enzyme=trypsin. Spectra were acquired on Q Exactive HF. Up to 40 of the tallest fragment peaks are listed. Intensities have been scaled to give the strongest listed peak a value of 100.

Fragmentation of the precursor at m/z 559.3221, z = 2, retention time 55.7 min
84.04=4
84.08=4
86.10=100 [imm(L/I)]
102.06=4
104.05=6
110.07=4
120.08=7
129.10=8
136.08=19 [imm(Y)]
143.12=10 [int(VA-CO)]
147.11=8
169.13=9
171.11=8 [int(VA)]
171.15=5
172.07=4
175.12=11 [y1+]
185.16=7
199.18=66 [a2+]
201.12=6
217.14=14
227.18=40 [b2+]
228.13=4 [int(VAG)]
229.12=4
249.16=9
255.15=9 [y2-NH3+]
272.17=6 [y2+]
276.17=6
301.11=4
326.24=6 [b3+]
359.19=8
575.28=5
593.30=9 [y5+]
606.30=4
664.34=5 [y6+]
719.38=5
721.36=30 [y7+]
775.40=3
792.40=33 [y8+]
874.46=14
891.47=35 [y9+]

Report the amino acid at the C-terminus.
Arginine (R)

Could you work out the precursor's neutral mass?
Applying (m/z − 1.00728) × 2 yields 1116.630 Da.

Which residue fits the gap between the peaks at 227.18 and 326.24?
It works out to 99.06, which fits valine (V) (residue mass 99.07).

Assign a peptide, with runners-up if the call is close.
{"LIVAGASAYPR": "confident"}